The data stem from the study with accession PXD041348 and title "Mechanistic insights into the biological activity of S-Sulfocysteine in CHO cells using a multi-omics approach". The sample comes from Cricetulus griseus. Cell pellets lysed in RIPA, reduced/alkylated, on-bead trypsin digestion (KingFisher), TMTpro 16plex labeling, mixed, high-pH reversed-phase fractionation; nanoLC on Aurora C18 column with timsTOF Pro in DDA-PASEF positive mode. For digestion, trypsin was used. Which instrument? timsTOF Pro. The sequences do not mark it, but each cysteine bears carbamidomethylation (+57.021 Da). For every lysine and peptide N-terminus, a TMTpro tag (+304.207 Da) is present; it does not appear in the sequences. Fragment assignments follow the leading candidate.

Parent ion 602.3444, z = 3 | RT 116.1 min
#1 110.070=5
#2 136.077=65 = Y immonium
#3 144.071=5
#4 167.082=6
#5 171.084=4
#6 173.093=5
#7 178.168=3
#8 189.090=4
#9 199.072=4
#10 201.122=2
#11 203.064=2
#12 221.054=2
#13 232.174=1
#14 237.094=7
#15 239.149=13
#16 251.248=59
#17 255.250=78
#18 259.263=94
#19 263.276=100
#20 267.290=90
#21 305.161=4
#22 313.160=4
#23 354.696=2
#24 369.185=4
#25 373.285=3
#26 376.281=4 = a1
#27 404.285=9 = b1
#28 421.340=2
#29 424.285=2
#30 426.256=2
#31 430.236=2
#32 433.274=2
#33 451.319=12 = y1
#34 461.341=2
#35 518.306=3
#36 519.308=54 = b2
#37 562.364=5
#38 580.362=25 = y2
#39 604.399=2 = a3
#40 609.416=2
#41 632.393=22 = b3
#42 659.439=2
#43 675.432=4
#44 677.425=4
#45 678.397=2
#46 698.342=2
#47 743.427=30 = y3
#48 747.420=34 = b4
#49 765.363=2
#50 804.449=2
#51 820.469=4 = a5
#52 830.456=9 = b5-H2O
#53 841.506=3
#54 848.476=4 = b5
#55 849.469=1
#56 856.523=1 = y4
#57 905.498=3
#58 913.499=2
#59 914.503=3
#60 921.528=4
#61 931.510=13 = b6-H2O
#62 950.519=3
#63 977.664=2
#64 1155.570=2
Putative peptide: VDIDTTLYEK
Certainty: high
Alternative assignments: -
Elemental formula: C69[13C]14H135N13[15N]4O26; Theoretical neutral mass: 1804.0115 Da; Precursor error: -0.1 ppm; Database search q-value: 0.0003